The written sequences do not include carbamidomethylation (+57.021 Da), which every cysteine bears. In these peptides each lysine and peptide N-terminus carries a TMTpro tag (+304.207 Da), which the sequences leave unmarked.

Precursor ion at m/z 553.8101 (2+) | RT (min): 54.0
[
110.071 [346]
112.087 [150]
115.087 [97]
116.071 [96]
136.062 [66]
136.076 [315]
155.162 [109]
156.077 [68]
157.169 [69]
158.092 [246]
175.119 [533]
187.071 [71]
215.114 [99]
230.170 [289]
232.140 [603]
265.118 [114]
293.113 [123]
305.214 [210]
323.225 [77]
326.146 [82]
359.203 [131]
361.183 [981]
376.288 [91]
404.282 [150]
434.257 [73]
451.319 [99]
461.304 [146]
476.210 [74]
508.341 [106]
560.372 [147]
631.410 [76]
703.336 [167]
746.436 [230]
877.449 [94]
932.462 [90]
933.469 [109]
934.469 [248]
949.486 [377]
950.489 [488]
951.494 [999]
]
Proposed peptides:
  VGVADEGR [0.99]
Formula: C40[13C]7H80N12[15N]2O16 | Calculated monoisotopic mass: 1105.6052 Da | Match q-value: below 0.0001 | Source protein: Alanine--tRNA ligase, mitochondrial (AARS2, Q5JTZ9)
Annotated peaks: imm R-NH3 at 112.087, y1-NH3+ at 158.092, y1+ at 175.119, internal-AD at 187.071, y2-NH3+ at 215.114, y2+ at 232.140, whole tag at 305.214, y3+ at 361.183, a1+ at 376.288, b1+ at 404.282, b2+ at 461.304, y4+ at 476.210, b3+ at 560.372, b4+ at 631.410, y7+ at 703.336, b5+ at 746.436

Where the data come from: Sample from Homo sapiens. Proteolysis was carried out with trypsin. Setup: Orbitrap Exploris 480, HCD.